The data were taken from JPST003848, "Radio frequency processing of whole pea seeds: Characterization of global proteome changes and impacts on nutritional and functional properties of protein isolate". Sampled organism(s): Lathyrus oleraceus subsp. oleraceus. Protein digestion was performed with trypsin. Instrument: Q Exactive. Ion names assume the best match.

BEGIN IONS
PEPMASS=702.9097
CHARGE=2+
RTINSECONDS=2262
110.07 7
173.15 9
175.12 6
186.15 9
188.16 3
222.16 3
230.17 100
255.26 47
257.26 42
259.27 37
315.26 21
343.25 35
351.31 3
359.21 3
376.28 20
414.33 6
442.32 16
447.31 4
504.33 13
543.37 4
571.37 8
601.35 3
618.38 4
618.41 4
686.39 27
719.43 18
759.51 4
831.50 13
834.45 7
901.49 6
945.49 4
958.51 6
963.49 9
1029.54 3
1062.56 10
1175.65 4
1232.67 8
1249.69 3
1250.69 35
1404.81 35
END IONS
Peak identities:
- 376.28: y1
- 447.31: y2
- 504.33: y3
- 618.38: y4
- 719.43: y5
- 834.45: y6
- 963.49: y7
- 1062.56: y8
- 343.25: b1
- 442.32: b2
- 571.37: b3
- 686.39: b4
- 901.49: b6
- 958.51: b7
- 1029.54: b8
- 601.35: y4-NH3
- 945.49: y7-H2O
- 315.26: a1
- 414.33: a2
- 543.37: a3
- 1404.81: parent
- 230.17: cleaved tag
Top hit: (+229.16)-LVEDTNGAK(+229.16) (99%)
Chemical formula: C55[13C]8H107N13[15N]2O20
Intensity explained: 60%
Cleavages seen: 8 of 8
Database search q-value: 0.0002
Protein match: SMP domain-containing protein (KIW84_056655, A0A9D4X228)
Organism: Pisum sativum